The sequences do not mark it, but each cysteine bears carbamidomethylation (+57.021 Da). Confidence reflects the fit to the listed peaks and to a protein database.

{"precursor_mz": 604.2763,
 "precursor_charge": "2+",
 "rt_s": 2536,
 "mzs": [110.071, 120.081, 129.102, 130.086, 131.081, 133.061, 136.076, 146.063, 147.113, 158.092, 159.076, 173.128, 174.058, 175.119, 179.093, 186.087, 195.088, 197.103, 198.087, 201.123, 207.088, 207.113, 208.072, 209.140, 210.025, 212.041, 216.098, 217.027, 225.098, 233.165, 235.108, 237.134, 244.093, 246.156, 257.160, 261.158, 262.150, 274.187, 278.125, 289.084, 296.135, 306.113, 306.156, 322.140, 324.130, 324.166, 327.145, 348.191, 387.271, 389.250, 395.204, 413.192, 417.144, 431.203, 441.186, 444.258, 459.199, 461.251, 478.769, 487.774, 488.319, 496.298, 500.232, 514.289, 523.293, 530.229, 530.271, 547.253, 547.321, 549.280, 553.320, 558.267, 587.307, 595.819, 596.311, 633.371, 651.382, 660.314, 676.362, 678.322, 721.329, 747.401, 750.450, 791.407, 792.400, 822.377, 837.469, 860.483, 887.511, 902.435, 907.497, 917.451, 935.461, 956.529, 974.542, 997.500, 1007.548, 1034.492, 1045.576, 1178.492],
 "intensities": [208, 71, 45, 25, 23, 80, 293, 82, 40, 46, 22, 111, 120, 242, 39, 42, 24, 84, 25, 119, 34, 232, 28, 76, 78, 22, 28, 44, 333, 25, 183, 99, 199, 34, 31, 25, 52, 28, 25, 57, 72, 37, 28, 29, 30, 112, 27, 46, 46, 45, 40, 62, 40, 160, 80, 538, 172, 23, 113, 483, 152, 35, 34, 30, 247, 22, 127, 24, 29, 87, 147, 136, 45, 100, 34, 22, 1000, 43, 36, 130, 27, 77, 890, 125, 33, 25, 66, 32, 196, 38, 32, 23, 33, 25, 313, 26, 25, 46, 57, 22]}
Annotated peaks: 147.113 [y1] | 389.250 [y2] | 549.280 [y3] | 678.322 [y4] | 791.407 [y5] | 1034.492 [y7] | 174.058 [b1] | 289.084 [b2] | 417.144 [b3] | 530.229 [b4] | 129.102 [y1-H2O] | 130.086 [y1-NH3] | 660.314 [y4-H2O] | 902.435 [y6-NH3] | 146.063 [a1]
Proposed sequence: [+42.0106]-MDQLECK[+114.0429]K
Estimated confidence: 90%
Share of listed intensity explained: 9%
Backbone bonds with an ion: 7 of 7
From protein: General amino acid permease (A0A0F7SHF8)
Residues: 1-8
Protein's organism: Phaffia rhodozyma
Measured neutral mass: 1206.538 Da

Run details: Sample from Phaffia rhodozyma. The sample: strain: CBS 6938; genotype: wild type; material: cells; time: 12 h culture; extract: K-ε-GG ubiquitin remnant peptide enrichment. Digested with trypsin. Setup: Q Exactive HF-X, HCD.